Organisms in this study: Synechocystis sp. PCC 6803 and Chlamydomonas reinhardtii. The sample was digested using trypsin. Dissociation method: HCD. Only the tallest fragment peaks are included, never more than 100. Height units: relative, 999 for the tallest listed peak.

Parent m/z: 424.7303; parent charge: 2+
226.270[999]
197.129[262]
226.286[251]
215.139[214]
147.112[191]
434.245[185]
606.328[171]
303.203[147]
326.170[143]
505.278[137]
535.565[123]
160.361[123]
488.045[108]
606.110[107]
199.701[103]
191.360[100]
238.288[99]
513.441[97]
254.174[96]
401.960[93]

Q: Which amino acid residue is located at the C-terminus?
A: K, lysine.

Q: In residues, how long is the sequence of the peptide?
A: The peptide is 8 residues long.

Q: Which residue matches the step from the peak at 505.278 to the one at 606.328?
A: The peaks are 101.050 apart, matching threonine (T) with residue mass 101.048.

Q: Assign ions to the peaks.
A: 147.112: y1 +K, 303.203: y3 +GV, 434.245: y4 +M, 505.278: y5 +A, 606.328: y6 +T, 326.170: b3-H2O, 215.139: a2

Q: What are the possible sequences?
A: ELTAMGVK (confidence 99%)

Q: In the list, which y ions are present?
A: y1, y3, y4, y5 and y6.